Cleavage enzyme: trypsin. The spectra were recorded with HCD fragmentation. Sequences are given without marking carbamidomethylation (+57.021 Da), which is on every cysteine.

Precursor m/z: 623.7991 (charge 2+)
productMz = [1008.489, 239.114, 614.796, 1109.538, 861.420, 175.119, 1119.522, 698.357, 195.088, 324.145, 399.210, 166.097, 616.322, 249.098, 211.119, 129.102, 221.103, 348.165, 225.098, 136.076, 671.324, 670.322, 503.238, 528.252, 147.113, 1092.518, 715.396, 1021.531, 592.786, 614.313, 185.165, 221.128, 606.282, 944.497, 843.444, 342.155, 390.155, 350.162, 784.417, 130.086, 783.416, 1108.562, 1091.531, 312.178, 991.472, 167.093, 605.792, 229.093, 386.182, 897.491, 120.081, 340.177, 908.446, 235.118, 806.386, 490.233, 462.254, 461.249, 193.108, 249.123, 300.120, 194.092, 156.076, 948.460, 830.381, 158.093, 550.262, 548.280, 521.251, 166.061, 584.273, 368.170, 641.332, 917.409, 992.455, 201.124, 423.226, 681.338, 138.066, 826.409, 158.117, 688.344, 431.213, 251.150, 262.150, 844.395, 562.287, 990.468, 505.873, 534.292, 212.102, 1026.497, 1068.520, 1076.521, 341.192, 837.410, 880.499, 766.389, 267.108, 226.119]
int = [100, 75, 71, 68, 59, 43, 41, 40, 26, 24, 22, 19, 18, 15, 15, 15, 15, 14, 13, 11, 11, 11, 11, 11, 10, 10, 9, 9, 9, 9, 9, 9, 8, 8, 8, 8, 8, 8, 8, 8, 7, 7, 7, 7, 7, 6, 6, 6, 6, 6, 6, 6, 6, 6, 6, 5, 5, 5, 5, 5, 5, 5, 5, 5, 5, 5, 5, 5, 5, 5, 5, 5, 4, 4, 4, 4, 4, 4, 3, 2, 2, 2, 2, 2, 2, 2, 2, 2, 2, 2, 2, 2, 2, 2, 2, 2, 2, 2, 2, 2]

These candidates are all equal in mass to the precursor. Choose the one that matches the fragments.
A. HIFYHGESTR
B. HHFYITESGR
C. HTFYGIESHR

C
Tally of matched b and y ions: 3 for A, 2 for B and 12 for C.

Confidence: 99%
Identified fragments: 1008.489: y8, 239.114: b2, 614.796: precursor-H2O 2+, 1109.538: y9, 861.420: y7, 175.119: y1, 698.357: y6, 399.210: y3, 211.119: a2, 221.103: b2-H2O, 225.098: int. SH, 136.076: immonium Y, 528.252: y4, 1092.518: y9-NH3, 221.128: int. TF-CO, 1091.531: y9-H2O, 312.178: y2, 386.182: b3, 120.081: immonium F, 249.123: int. TF, 830.381: b7-H2O, 158.093: y1-NH3, 368.170: b3-H2O, 641.332: y5, 917.409: b8-H2O, 431.213: y7 2+, 844.395: y7-NH3